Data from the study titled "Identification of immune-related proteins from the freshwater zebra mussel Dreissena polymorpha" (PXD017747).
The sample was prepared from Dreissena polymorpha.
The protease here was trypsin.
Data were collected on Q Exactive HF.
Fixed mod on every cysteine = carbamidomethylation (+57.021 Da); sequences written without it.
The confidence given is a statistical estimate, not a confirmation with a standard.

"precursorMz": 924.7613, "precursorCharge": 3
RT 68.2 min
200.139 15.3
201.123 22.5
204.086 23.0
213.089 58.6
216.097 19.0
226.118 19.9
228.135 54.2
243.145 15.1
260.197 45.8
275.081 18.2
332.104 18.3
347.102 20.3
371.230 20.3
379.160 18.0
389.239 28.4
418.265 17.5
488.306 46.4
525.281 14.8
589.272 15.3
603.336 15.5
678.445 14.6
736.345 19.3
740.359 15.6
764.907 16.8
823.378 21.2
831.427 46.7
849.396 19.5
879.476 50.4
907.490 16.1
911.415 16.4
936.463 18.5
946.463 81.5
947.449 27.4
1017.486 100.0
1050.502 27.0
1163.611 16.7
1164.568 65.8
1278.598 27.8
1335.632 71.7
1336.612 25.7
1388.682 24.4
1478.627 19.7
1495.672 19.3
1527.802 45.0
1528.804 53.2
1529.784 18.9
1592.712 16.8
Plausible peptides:
  NKM[Oxidation]AQFSLNLNCGNFADNNDVELK (99%)
Formula: C116H182N34O41S2
Monoisotopic mass: 2771.2643 Da
Precursor mass error: -0.8 ppm
Explained intensity: 62%
Cleavages seen: 17 of 23
From protein: Reelin (DPMN_004902, A0A9D4RW06)
Protein positions: 685-708
Taxon: Dreissena polymorpha
Order not shown by the fragments: N1-K2, M3-Q5, L10-N11, L23-K24
Fragment assignments:
200.139  int LN-CO
201.123  int SL
226.118  b_2-NH3+
228.135  int LN
243.145  b_2+
260.197  y_2+
275.081  int NC
332.104  int NCG
371.230  y_3-H2O+
389.239  y_3+
488.306  y_4+
525.281  b_5-CH4SO+
589.272  b_5+
603.336  y_5+
736.345  b_6+
823.378  b_7+
831.427  y_7+
936.463  b_8+
946.463  y_8+
1017.486  y_9+
1050.502  b_9+
1164.568  y_10+
1278.598  y_11+
1335.632  y_12+
1478.627  y_13-NH3+
1495.672  y_13+